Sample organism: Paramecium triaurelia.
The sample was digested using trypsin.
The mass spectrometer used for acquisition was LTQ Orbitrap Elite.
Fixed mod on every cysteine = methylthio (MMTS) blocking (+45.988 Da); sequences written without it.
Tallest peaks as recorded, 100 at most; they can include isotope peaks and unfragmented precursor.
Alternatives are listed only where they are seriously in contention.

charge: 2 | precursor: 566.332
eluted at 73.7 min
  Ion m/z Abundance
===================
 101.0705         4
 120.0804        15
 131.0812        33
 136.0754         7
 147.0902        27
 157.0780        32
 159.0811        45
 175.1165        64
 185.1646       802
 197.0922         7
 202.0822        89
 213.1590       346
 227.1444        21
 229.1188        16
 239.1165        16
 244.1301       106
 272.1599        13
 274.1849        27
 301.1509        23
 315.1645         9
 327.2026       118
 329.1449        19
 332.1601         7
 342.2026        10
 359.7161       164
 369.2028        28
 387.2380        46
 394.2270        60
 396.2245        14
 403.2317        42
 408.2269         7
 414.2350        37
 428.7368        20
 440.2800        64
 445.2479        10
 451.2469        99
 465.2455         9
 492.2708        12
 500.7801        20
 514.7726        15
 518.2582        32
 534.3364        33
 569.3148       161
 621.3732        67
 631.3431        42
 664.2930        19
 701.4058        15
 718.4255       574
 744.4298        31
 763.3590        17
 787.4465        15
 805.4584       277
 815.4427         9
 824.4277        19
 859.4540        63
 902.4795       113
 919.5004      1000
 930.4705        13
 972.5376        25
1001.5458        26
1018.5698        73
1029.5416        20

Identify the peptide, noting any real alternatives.
LVNSPSFLVR
Confidence: 0.99

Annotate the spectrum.
- imm F, 120.0804
- y1, 175.1165
- a2, 185.1646
- int NS, 202.0822
- b2, 213.1590
- y2, 274.1849
- int VNS, 301.1509
- b3, 327.2026
- int PSF, 332.1601
- y6++, 359.7161
- y7-H2O++, 394.2270
- b4-H2O, 396.2245
- y7++, 403.2317
- b4, 414.2350
- int PSFL, 445.2479
- y8-H2O++, 451.2469
- y9-H2O++, 500.7801
- y4, 534.3364
- y5, 621.3732
- y6, 718.4255
- y7-H2O, 787.4465
- y7, 805.4584
- y8-NH3, 902.4795
- y8, 919.5004
- y9-NH3, 1001.5458
- y9, 1018.5698

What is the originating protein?
Small ribosomal subunit protein uS4 (POCTA_138.1.T0050349, A0A8S1S3T9, Paramecium octaurelia), residues 140 to 149 (shared; other genes: 4).

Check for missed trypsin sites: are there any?
Missed sites: 0.

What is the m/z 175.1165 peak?
The ion at m/z 175.1165 is y1, corresponding to the last residue (R), charge 1+.

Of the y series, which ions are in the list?
y1, y2, y4, y5, y6, y7, y8 and y9.